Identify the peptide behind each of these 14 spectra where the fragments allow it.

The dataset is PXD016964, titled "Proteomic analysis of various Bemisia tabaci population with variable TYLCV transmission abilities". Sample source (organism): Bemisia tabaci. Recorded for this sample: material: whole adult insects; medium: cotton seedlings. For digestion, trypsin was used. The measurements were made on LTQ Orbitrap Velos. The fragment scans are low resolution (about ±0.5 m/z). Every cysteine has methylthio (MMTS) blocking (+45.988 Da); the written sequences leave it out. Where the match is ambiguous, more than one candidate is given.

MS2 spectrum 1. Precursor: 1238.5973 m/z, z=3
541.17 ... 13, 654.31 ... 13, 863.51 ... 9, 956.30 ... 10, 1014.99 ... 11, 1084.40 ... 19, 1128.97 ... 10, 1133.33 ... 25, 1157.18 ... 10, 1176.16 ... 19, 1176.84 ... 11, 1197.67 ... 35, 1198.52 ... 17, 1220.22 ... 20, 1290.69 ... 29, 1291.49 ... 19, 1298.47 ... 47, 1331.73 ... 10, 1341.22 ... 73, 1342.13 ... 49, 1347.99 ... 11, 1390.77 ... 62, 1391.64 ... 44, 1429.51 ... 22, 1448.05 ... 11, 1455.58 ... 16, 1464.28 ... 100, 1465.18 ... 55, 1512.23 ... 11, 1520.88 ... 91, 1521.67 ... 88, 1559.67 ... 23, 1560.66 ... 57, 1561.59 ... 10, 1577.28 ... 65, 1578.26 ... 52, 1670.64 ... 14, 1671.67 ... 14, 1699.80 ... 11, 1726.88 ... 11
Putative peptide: SVEGWILFVTSVHEEAQEEDINDKFSEFGEIK at M+2 [90%]
Protein match: RNA-binding protein 8A (BEMITA_LOCUS3317, A0A9P0EY10)
Observed mass: 3712.770 Da (M+2 peak)
Fragment annotation: {"y(25)^2+": 1464.28, "y(26)^2+": 1520.88, "y(23)^2+": 1341.22, "y(27)^2+": 1577.28, "y(24)^2+": 1390.77, "b(27)^2+": 1560.66, "y(20)^2+": 1197.67, "y(22)^2+": 1290.69, "y(30)^3+": 1176.16, "y(9)": 1084.40, "b(13)": 1455.58, "y(14) iso1": 1671.67, "y(14)": 1670.64, "b(6)-H2O": 654.31, "b(5)-H2O": 541.17, "b(30)^2+": 1726.88, "y(19)^2+": 1128.97, "y(8)": 956.30}

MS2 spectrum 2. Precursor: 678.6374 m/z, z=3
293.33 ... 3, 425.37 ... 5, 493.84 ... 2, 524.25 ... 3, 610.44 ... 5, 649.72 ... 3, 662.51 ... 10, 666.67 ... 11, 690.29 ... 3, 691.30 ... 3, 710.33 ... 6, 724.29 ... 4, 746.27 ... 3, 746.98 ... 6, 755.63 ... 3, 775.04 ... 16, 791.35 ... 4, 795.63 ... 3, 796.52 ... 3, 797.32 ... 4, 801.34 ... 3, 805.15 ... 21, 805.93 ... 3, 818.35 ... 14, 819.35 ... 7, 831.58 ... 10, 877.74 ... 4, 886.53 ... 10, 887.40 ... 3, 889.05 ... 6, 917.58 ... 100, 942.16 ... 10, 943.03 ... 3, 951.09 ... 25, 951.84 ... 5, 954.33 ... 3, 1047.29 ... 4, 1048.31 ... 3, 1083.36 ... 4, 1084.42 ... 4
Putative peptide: EIFNWQPASYSWVYEN at M+1 [75%] / EIFN[+0.9840]WQPASYSWVYEN [5%]
Protein match: Nucleoside diphosphate kinase (BEMITA_LOCUS9747, A0A9P0AE04)
Observed mass: 2032.890 Da (M+1 peak)
Fragment annotation (top candidate): {"b(15)^2+": 951.09, "b(13)^2+": 805.15, "b(6)": 818.35, "b(15)-H2O^2+": 942.16, "b(11)^2+": 662.51, "b(14)^2+": 886.53, "b(6) iso1": 819.35, "y(5)": 710.33, "y(6)": 797.32, "y(8)": 1047.29, "b(6)-NH3": 801.34, "b(12)-H2O^2+": 746.27, "b(5)": 690.29, "y(4)": 524.25, "y(8) iso1": 1048.31, "b(8)^2+": 493.84}

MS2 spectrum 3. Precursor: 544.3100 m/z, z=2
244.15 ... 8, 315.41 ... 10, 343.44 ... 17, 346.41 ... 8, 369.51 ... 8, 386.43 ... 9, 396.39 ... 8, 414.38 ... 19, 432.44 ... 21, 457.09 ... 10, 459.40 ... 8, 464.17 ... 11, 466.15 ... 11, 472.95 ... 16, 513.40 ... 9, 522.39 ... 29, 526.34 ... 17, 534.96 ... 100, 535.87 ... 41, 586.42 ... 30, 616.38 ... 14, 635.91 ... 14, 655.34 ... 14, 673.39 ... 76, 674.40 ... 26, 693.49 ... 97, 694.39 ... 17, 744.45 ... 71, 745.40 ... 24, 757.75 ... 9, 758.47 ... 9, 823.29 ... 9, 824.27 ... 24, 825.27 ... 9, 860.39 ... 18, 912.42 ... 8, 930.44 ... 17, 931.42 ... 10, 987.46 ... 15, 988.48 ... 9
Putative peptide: VGGEAGAITIAK at M+1 [99%]
Protein match: THAP-type domain-containing protein (BEMITA_LOCUS8958, A0A9P0AD89)
Observed mass: 1086.605 Da (M+1 peak)
Fragment annotation: {"precursor-H2O^2+": 534.96, "y(7)": 673.39, "y(8)": 744.45, "y(7) iso1": 674.40, "y(8) iso1": 745.40, "y(4)": 432.44, "b(5) or y(4)-H2O": 414.38, "y(10)": 930.44, "y(11)": 987.46, "y(6)": 616.38, "b(8)": 655.34, "y(10) iso1": 931.42, "y(11) iso1": 988.48, "y(10)-H2O or a(11)": 912.42}

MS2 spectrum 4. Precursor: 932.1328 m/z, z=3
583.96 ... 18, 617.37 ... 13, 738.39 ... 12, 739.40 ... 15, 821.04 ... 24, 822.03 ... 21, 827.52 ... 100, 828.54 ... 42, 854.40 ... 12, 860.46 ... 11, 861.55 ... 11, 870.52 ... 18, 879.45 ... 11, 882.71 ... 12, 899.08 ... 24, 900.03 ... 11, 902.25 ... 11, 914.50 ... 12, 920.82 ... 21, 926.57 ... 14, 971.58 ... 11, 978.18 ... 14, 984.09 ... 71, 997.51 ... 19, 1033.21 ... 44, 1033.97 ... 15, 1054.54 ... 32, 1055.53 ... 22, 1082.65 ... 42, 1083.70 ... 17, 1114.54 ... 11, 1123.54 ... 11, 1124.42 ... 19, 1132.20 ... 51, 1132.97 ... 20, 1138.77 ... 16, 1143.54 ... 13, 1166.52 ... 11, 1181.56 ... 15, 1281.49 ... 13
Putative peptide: VDIDENTDLAM[+15.9949]DYEVGAVPVLLVMR at M+1 [90%]
Protein match: Thioredoxin domain-containing protein (BEMITA_LOCUS9605, A0A9P0AHP4)
Observed mass: 2793.377 Da (M+1 peak)
Fragment annotation: {"y(7)": 827.52, "b(18)^2+": 984.09, "y(7) iso1": 828.54, "y(10) or y(19)^2+": 1054.54, "b(14)^2+": 821.04, "b(16)^2+": 899.08, "y(9)": 997.51, "b(15)^2+": 870.52, "b(21)^2+": 1138.77, "y(8)": 926.57, "y(15)^2+": 854.40, "b(8)": 902.25}

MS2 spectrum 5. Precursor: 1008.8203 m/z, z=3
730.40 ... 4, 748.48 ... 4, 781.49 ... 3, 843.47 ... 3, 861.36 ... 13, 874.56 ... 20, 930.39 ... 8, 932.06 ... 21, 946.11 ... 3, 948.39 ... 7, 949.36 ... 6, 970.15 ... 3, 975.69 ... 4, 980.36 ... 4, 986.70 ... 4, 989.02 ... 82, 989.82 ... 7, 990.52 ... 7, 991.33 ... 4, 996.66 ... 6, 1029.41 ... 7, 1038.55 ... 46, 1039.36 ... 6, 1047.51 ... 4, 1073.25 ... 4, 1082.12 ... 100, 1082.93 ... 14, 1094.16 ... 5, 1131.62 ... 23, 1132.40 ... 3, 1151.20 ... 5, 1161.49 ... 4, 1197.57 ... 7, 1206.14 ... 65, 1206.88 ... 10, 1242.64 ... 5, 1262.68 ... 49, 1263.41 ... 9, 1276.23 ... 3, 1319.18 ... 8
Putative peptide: GISEIICVSVNDPFVMGAWGKDQNVNGK at M+1 [90%]
Protein match: Peroxiredoxin-5 (BEMITA_LOCUS13945, A0A9P0AQ96)
Observed mass: 3023.439 Da (M+1 peak)
Fragment annotation: {"y(20)^2+": 1082.12, "y(18)^2+": 989.02, "y(22)^2+": 1206.14, "y(23)^2+": 1262.68, "y(19)^2+": 1038.55, "y(21)^2+": 1131.62, "y(17)^2+": 932.06, "y(16)^2+": 874.56, "b(8)": 861.36, "b(9)-H2O": 930.39, "y(24)^2+": 1319.18, "b(9)": 948.39, "b(10)": 1047.51, "b(11)": 1161.49, "b(8)-H2O": 843.47}

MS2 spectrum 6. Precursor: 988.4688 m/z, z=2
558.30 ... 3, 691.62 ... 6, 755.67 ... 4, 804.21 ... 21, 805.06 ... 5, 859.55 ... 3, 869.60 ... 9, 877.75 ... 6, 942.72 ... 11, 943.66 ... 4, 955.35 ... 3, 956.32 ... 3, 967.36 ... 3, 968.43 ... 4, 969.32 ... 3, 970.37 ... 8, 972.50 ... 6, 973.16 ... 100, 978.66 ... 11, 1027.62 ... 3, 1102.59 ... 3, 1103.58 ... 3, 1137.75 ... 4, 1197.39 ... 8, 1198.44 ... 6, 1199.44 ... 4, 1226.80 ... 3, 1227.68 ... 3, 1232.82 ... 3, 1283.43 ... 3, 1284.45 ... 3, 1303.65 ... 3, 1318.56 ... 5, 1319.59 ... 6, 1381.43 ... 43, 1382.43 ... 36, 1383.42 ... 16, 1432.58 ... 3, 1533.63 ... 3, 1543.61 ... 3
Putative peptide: YGFPKPSPDSNLIFSCR at M+2 [99%]
Protein match: Rhodanese domain-containing protein (BEMITA_LOCUS11313, A0A9P0F5C5)
Observed mass: 1974.923 Da (M+2 peak)
Fragment annotation: {"y(12)": 1381.43, "y(12) iso1": 1382.43, "y(14)^2+": 804.21, "precursor-H2O^2+": 978.66, "y(10)": 1197.39, "y(10) iso1": 1198.44, "b(9)-NH3": 972.50, "y(8)-NH3": 968.43, "y(11)": 1284.45, "y(8)-H2O": 967.36, "y(8)-NH3 iso1": 969.32, "y(4)": 558.30, "b(12)": 1303.65}

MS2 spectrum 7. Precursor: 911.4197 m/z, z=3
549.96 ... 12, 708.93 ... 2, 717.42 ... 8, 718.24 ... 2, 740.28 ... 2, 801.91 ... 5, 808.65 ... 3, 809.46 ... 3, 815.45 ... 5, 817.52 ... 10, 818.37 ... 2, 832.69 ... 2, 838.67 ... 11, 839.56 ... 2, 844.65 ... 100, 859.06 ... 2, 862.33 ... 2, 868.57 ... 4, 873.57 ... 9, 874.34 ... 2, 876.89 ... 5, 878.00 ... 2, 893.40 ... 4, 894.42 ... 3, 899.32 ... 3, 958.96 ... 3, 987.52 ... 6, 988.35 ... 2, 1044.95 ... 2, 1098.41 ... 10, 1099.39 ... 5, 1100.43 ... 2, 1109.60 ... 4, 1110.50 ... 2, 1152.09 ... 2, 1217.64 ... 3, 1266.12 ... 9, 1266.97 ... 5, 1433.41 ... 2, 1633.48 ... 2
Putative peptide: LSPSEEDTQQHHEDPADETRPGQK at M+1 [90%]
Protein match: Mucin-5AC (BEMITA_LOCUS9492, A0A9P0AGQ3)
Observed mass: 2731.237 Da (M+1 peak)
Fragment annotation: {"y(22)^3+": 844.65, "y(10)^2+": 549.96, "y(22)-H2O^3+": 838.67, "b(14)^2+": 817.52, "y(10) or b(10)-NH3": 1098.41, "y(22)^2+": 1266.12, "y(7)": 815.45, "y(19)^2+": 1109.60, "b(17)^2+": 958.96, "y(21)^2+": 1217.64, "b(20)^2+": 1152.09, "y(18)^2+": 1044.95}

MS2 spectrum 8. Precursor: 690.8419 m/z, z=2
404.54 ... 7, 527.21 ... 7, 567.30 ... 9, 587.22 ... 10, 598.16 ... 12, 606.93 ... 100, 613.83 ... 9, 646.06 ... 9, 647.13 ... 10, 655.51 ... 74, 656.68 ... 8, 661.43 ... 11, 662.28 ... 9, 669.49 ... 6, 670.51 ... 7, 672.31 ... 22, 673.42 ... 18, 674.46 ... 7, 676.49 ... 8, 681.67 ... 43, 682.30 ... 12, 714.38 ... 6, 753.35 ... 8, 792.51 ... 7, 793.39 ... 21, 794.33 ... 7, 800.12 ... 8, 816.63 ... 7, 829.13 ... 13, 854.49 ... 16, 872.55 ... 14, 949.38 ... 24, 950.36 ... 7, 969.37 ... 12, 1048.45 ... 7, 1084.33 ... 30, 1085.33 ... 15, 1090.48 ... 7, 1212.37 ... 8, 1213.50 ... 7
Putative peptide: AMEVGVTTDTIDK at M+1 [65%]
Observed mass: 1379.669 Da (M+1 peak)
Fragment annotation: {"precursor-H2O^2+": 681.67, "y(9)": 949.38, "y(7)": 793.39, "b(6)": 587.22, "y(10)": 1048.45, "y(9) iso1": 950.36, "a(11)": 1090.48, "y(7) iso1": 794.33}

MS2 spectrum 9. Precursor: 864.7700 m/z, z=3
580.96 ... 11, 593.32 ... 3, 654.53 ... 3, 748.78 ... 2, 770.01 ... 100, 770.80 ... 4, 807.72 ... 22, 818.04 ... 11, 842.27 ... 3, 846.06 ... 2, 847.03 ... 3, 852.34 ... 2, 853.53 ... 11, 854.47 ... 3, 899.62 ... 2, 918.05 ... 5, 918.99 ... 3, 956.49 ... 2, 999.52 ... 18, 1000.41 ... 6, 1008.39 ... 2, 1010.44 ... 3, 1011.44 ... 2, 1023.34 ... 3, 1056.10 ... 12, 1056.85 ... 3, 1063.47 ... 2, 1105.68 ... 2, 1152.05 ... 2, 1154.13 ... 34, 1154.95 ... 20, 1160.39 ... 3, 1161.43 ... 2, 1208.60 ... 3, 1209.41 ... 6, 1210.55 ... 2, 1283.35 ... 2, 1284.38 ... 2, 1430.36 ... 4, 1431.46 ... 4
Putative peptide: GILPVIYEAPQDSDWIKDM[+15.9949]DLR at M+2 [90%]
Observed mass: 2591.288 Da (M+2 peak)
Fragment annotation: {"y(19)^2+": 1154.13, "y(20)^3+": 807.72, "y(16)^2+": 999.52, "y(17)^2+": 1056.10, "y(13)^2+": 818.04, "y(14)^2+": 853.53, "y(15)^2+": 918.05, "b(21)^2+": 1208.60, "b(6)": 593.32, "y(18)^2+": 1105.68, "b(9)": 956.49, "b(20)^2+": 1152.05}

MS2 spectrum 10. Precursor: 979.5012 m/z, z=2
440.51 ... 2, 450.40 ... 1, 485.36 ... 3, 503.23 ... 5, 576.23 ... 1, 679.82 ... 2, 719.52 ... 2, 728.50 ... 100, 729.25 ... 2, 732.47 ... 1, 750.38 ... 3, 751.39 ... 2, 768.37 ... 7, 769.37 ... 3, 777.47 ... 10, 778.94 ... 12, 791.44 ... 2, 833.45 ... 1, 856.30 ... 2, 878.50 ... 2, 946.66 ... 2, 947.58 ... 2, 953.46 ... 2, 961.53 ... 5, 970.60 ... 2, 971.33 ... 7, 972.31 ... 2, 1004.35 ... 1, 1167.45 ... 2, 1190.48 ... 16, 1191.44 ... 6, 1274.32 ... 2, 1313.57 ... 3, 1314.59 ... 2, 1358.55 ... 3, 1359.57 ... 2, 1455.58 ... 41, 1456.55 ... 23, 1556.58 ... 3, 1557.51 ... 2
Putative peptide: SSQVTPPAPSQSPLEAAYK [90%]
Precursor mass error: +4.4 ppm
Protein match: ATP synthase subunit b (BEMITA_LOCUS9379, A0A9P0F666)
Observed mass: 1956.988 Da
Fragment annotation: {"y(14)^2+": 728.50, "y(14)": 1455.58, "y(14) iso1": 1456.55, "y(11)": 1190.48, "y(15)^2+": 778.94, "b(8)": 768.37, "y(11) iso1": 1191.44, "b(5)": 503.23, "b(8)-H2O": 750.38, "y(15)": 1556.58, "b(5)-H2O": 485.36, "y(13)": 1358.55, "b(8) iso1": 769.37, "y(7)": 791.44, "y(15) iso1": 1557.51, "b(12)": 1167.45}

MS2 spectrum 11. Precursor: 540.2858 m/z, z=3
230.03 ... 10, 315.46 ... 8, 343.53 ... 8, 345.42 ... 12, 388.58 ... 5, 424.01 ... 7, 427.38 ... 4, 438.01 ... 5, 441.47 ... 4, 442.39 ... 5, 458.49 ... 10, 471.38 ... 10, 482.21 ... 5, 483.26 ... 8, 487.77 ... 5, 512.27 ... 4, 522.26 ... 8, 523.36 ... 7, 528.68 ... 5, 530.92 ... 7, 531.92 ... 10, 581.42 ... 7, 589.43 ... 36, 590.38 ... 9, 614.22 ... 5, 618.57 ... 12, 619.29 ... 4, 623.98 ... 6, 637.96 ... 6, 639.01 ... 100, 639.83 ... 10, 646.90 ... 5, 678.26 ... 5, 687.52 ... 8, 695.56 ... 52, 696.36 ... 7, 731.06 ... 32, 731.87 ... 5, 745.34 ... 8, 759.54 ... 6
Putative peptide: TGAIVDVPVGDDILGR, carrying a sodium ion in place of a proton (+21.982 Da) at an undetermined site [90%]
Protein match: ATP synthase subunit alpha (BEMITA_LOCUS592, A0A9N9ZZH8)
Observed mass: 1617.836 Da
Fragment annotation: {"y(12)^2+": 639.01, "y(13)^2+": 695.56, "y(11)^2+": 589.43, "y(14)^2+": 731.06, "y(3)": 345.42, "y(9)^2+": 471.38, "y(4)": 458.49, "y(4)^2+ or b(3)": 230.03, "y(7)": 745.34, "b(4)": 343.53, "b(13)^2+": 637.96, "y(15)^2+": 759.54, "b(5)": 442.39, "b(9)^2+": 438.01, "b(8)^2+": 388.58, "y(4)-NH3": 441.47}

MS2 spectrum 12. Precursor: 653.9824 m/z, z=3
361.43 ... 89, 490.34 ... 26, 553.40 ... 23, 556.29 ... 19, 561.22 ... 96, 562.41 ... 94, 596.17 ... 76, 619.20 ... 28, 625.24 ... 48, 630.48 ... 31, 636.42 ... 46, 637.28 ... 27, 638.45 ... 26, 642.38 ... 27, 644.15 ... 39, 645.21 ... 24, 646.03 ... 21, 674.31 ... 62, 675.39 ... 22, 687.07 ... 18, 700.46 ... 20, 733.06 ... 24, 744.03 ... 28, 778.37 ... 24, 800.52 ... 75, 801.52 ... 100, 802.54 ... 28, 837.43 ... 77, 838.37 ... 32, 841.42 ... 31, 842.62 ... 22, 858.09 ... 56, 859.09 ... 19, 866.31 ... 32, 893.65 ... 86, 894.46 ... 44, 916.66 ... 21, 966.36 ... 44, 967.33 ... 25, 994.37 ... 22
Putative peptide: SSALDEQLKEYIAEWR with a sodium ion in place of a proton (+21.982 Da); the site is not settled [90%]
Protein match: Troponin T (BEMITA_LOCUS5812, A0A9P0C9B1)
Observed mass: 1958.925 Da
Fragment annotation: {"y(12)^2+": 801.52, "y(4)": 561.22, "y(14)^2+ or b(15)^2+": 893.65, "y(6)": 837.43, "y(14)^3+": 596.17, "b(14)^2+": 800.52, "y(5)": 674.31, "y(13)^2+": 858.09, "b(6)": 625.24, "y(7)": 966.36, "b(11)^2+": 644.15, "y(6) iso1": 838.37, "b(8)": 866.31, "y(3)": 490.34, "y(7) iso1": 967.33, "y(11)^2+": 733.06, "b(10)-H2O^2+": 553.40, "y(5) iso1": 675.39, "b(9)": 994.37, "b(12)^2+": 700.46}

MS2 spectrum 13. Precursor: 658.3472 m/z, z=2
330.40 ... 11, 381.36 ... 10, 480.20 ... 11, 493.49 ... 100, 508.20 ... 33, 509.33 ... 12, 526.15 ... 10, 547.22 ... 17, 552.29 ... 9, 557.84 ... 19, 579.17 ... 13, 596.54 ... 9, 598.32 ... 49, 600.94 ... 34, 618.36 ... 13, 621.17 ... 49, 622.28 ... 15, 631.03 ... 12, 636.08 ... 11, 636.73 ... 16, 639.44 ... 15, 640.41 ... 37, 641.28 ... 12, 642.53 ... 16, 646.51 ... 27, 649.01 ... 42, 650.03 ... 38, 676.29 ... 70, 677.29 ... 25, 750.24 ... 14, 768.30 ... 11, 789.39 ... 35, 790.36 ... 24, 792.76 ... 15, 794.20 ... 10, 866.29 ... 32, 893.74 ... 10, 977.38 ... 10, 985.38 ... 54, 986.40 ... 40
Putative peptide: EAEPVIEEVTAK at M+1 [85%]
Protein match: Thioredoxin domain-containing protein (BEMITA_LOCUS10479, A0A9P0AHE5)
Observed mass: 1314.680 Da (M+1 peak)
Fragment annotation: {"y(9)^2+": 493.49, "y(6)": 676.29, "y(9)": 985.38, "precursor-H2O^2+": 649.01, "y(9) iso1": 986.40, "y(7)": 789.39, "b(5)-H2O": 508.20, "y(6) iso1": 677.29, "y(10)^2+": 557.84, "y(5)": 547.22, "b(7)-H2O": 750.24, "b(5)-H2O iso1": 509.33, "b(7)": 768.30, "b(5)": 526.15}

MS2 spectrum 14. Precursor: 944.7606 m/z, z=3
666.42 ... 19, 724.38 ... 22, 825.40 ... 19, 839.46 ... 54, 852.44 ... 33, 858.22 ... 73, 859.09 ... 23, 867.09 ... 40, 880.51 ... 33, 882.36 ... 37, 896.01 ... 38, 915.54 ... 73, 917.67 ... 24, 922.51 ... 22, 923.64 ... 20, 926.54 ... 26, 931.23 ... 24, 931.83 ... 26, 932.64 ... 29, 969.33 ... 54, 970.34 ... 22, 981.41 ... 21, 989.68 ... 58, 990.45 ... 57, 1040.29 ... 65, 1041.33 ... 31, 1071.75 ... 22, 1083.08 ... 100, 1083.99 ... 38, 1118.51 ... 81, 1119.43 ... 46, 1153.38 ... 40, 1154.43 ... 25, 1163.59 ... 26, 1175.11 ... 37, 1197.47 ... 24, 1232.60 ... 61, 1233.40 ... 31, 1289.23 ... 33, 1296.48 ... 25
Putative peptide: GPVLDIAWCPHNDNVIASGSEDCVVK at M+2 [99%]
Protein match: Coronin (BEMITA_LOCUS3836, A0A9P0EYM4)
Observed mass: 2831.260 Da (M+2 peak)
Fragment annotation: {"y(19)^2+": 1083.08, "y(20)^2+": 1118.51, "y(17)^2+": 915.54, "y(10)": 1040.29, "y(22)^2+": 1232.60, "y(18)^2+": 989.68, "b(15)^2+": 839.46, "y(9)": 969.33, "y(16)^2+": 867.09, "y(11)": 1153.38, "b(16)^2+": 896.01, "y(21)^2+": 1175.11, "y(8)": 882.36, "b(8)": 852.44, "y(23)^2+": 1289.23, "y(10) iso1": 1041.33, "b(17)^2+": 931.83, "y(11) iso1": 1154.43, "y(9) iso1": 970.34, "b(17)-H2O^2+": 922.51, "y(7)": 825.40, "b(7)": 666.42}